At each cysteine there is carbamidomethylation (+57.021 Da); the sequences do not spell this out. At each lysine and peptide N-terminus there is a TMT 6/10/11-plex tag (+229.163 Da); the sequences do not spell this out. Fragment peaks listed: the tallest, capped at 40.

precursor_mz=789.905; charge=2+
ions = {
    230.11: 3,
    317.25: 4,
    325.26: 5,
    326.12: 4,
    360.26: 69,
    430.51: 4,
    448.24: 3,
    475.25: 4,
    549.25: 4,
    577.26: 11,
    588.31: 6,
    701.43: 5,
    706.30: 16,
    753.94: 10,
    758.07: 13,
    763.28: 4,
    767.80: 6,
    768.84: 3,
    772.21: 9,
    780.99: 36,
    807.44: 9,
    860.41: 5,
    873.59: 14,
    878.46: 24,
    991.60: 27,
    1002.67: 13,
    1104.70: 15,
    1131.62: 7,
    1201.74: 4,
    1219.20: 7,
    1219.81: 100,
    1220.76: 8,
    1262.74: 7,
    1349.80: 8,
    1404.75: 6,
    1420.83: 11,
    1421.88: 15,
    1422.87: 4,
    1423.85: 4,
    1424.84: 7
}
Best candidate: SMEETAILN[Deamidated]GQR
Reliability: 99%
Modifications: deamidation on N9
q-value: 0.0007
Taxon: Paratrimastix pyriformis
Measured neutral mass: 1577.795 Da
Labelled peaks:
317.25 b1
360.26 y3
430.51 b2-H2O
448.24 b2
475.25 y4
549.25 a3
577.26 b3
588.31 y5
701.43 y6
706.30 b4
772.21 y7
780.99 prec-H2O²⁺
807.44 b5
860.41 b6-H2O
873.59 y8
878.46 b6
991.60 b7
1002.67 y9
1104.70 b8
1131.62 y10
1201.74 b9-H2O
1219.81 b9
1220.76 b9+i
1262.74 y11
1404.75 b11

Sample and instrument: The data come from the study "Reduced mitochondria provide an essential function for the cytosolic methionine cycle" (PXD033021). Source organism: Paratrimastix pyriformis. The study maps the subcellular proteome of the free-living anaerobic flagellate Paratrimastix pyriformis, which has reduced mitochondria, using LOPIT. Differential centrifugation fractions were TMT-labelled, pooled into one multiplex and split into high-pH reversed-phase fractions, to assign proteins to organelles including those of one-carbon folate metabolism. Cleaved with trypsin. The measurements used Orbitrap Fusion as the mass spectrometer and CID for fragmentation. Fragments were measured at unit resolution, so match them within 0.5 m/z.